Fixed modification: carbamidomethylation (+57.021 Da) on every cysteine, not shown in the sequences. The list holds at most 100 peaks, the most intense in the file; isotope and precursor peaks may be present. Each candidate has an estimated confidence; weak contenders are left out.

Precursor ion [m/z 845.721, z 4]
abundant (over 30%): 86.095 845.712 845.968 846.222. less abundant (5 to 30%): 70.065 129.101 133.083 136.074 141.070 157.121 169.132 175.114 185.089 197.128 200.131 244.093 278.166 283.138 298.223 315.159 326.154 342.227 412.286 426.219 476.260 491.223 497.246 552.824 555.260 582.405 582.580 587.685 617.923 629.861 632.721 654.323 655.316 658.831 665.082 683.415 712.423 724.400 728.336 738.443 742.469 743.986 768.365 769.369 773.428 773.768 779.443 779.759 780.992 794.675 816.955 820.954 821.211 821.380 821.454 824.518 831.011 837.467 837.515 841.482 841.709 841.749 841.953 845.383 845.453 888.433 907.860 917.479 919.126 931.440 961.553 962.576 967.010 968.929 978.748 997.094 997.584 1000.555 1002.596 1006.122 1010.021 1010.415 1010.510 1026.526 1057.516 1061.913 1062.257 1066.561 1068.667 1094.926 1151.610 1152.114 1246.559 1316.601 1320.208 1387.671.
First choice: VPGGAASALIKIGIIGGIGLYAAANSLYNVEGGHR
Assignment confidence: 0.90
PTMs: none
Monoisotopic mass: 3378.8412 Da
Intensity explained: 46%
Backbone bonds with an ion: 15 of 34
Fragment annotation: Imm-P (70.07), Imm-L/I (86.10), Imm-Y (136.07), a2 (169.13), b2 (197.13), internal EGG (244.09), internal PGGA (283.14), y4 (426.22), y5 (555.26), y6 (654.32), y12(2+) (658.83), b9 (724.40), b17(2+) (738.44), y7 (768.37), y34(4+) (820.95), y34(4+) iso1 (821.21), b10 (837.47), precursor(4+) (845.71), precursor(4+) iso1 (845.97), precursor(4+) iso2 (846.22), y8 (931.44), b22(2+) (997.09), y20(2+) (1010.02), y9-18 (1026.53), y33(3+) (1061.91), y21(2+) (1066.56), y23(2+) (1151.61), y23(2+) iso1 (1152.11), y26-17(2+) (1320.21), y13 (1387.67)

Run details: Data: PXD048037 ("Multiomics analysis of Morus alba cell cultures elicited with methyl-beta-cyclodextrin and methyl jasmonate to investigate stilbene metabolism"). Source organism: Morus alba. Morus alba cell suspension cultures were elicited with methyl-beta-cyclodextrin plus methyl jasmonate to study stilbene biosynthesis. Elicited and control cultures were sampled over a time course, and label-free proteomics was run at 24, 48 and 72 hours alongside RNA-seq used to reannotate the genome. Experimental condition: material: suspension culture cells; extract: total protein, phenol extraction, tryptic digest; treatment: control (unelicited); time: 72 h. Protein digestion was performed with trypsin. MS2 spectra: CID, acquired on 6550 iFunnel Q-TOF LC/MS.